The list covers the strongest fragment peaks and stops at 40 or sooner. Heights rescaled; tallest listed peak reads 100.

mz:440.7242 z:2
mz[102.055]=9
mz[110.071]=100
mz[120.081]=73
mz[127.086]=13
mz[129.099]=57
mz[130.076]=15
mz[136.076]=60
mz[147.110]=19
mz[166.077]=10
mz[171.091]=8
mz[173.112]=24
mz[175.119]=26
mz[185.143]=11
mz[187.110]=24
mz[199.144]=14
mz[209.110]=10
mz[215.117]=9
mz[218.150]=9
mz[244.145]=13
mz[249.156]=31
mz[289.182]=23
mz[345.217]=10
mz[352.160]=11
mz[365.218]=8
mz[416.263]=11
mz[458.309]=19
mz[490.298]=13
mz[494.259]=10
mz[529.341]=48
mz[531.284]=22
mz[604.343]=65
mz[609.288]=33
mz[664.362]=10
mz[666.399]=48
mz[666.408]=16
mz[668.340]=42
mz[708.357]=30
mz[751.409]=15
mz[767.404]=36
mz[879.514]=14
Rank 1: ATVDEFAK
Certainty: very likely
Modifications: none | Theoretical neutral mass: 879.4338 Da | Error: +0.1 ppm | Backbone bonds with an ion: 5 of 7 | Neutral mass: 879.434 Da | Specificity: one end was not made by the enzyme | Order taken from the database: A1-T2, A7-K8
Interpreted peaks:
102.055,E immonium
120.081,F immonium
218.150,y2
365.218,y3
494.259,y4
609.288,y5
708.357,y6

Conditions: Enzyme: trypsin.